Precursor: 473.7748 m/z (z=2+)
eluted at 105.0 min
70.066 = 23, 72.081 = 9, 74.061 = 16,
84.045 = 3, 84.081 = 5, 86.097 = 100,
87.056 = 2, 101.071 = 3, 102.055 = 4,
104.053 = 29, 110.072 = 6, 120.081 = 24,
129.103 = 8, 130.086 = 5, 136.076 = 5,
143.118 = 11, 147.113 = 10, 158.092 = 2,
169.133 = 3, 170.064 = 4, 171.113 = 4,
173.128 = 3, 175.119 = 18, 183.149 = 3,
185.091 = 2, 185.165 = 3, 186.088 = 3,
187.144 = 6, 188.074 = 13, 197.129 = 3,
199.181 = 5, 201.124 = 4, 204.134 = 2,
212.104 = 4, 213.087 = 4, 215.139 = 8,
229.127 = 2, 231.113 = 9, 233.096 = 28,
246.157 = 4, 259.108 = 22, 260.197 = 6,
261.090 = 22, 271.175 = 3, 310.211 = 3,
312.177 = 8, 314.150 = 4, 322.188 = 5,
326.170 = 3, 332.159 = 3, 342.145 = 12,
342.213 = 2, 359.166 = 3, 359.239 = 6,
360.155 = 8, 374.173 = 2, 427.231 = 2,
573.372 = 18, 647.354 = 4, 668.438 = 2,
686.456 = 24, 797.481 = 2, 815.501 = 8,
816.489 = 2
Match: MELTLIAR
Match probability: 0.99
Mods: none
Molecular formula: C41H75N11O12S
Calculated monoisotopic mass: 945.5317 Da
Cleavages seen: 6 of 7
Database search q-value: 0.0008
Order taken from the database: T4-L5
Peak labels: 74.061 (imm(T)), 84.045 (imm(E-H2O)), 86.097 (imm(L/I)), 102.055 (imm(E)), 104.053 (imm(M)), 158.092 (y1-NH3), 175.119 (y1), 187.144 (internal LT-CO), 197.129 (internal LT-H2O), 215.139 (internal LT), 229.127 (y2-NH3), 233.096 (a2), 246.157 (y2), 261.090 (b2), 342.213 (y3-NH3), 359.239 (y3), 374.173 (b3), 573.372 (y5), 686.456 (y6), 797.481 (y7-H2O), 815.501 (y7)

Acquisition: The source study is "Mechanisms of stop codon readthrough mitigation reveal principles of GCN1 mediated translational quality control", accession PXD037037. Organisms in this study: Caenorhabditis elegans and Homo sapiens. The protease here was trypsin. Instrument = Q Exactive HF; fragmentation = HCD.